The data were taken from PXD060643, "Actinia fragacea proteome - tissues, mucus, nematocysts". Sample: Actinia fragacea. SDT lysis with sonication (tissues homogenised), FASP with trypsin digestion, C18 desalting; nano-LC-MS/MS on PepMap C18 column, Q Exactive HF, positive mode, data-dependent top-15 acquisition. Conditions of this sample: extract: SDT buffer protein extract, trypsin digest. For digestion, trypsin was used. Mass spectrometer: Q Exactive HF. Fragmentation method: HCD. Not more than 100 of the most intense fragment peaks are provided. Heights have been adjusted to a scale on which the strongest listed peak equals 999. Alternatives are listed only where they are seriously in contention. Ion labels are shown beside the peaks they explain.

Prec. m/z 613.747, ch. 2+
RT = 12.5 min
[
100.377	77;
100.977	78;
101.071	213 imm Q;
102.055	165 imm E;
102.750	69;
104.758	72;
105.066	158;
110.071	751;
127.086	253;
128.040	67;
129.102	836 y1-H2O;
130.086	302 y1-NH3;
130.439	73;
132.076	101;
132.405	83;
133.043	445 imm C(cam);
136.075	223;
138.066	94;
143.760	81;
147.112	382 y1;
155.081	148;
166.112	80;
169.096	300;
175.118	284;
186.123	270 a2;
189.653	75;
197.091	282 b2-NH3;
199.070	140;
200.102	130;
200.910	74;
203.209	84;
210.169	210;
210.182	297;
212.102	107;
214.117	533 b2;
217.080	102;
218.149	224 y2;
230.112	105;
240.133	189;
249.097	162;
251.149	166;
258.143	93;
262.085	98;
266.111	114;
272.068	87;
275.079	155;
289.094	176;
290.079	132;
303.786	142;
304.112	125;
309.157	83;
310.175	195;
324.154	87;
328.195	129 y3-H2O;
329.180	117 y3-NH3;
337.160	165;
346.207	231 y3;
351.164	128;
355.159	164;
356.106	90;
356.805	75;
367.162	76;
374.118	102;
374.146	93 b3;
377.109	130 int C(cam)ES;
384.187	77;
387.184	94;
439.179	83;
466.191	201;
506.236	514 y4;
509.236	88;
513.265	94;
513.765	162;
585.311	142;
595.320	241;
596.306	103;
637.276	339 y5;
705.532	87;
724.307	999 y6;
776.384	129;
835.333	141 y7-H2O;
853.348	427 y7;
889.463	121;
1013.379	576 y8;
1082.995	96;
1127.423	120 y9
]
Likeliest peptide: VNC(cam)ESMC(cam)QAK
Conf.: 0.99
Could also be: none in contention
PTMs: carbamidomethylation on C3 and carbamidomethylation on C7
Molecular formula: C46H79N15O18S3
Matched intensity: 46%
Backbone bonds with an ion: 9 of 9
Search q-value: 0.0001
Protein: Mucin-5AC-like (LOC116293413, A0A6P8HLS4)
Location: 1296-1305
Neutral mass: 1225.479 Da
Specificity: one end was not made by the enzyme